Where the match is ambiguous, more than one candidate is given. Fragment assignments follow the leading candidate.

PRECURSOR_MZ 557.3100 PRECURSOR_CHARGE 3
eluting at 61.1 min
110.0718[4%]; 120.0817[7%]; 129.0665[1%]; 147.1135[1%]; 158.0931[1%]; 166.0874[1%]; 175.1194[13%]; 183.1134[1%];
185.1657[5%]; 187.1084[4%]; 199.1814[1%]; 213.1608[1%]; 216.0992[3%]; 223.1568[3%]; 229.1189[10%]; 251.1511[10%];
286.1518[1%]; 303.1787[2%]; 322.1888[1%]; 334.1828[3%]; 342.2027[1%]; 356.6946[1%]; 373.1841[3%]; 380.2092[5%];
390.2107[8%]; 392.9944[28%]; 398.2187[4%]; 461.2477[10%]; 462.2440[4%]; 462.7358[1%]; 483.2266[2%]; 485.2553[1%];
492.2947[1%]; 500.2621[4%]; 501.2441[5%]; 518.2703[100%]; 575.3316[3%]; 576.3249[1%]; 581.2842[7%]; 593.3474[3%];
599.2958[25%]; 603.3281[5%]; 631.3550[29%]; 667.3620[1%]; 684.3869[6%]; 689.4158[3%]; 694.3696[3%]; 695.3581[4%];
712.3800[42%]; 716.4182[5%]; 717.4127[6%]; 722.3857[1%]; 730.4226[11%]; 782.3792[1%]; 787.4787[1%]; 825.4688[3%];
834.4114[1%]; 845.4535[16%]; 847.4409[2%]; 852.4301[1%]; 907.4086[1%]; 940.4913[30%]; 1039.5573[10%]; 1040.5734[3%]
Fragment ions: {"175.1194": "y1+", "303.1787": "y2+", "390.2107": "y3+", "461.2477": "y4+", "518.2703": "y5+", "631.3550": "y6+", "730.4226": "y7+", "845.4535": "y8+", "251.1511": "b2+", "398.2187": "b3+", "485.2553": "b4+", "599.2958": "b5+", "712.3800": "b6+", "356.6946": "b6++", "825.4688": "b7+", "940.4913": "b8+", "1039.5573": "b9+", "158.0931": "y1-NH3+", "286.1518": "y2-NH3+", "373.1841": "y3-NH3+", "500.2621": "y5-H2O+", "501.2441": "y5-NH3+", "380.2092": "b3-H2O+", "581.2842": "b5-H2O+", "694.3696": "b6-H2O+", "695.3581": "b6-NH3+", "223.1568": "a2+", "684.3869": "a6+", "129.0665": "int. GA", "185.1657": "int. VL-CO", "213.1608": "int. VL", "216.0992": "int. SQ", "229.1189": "int. LD", "342.2027": "int. ILD", "110.0718": "immonium H", "120.0817": "immonium F"}
Assignment: HLFSNILDVLGASQR, probability 0.99
Modified residues: none
Chemical formula: C74H120N22O22
Backbone bonds with an ion: 13 of 14
Protein: Rho guanine nucleotide exchange factor 16 (ARHGEF16, Q5VV41)
Position in protein: 327-341
Protein's organism: Homo sapiens
Measured neutral mass: 1668.908 Da
Order not fixed by the main ion series: H1-L2

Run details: Taxon: Homo sapiens. The fragments were produced by HCD.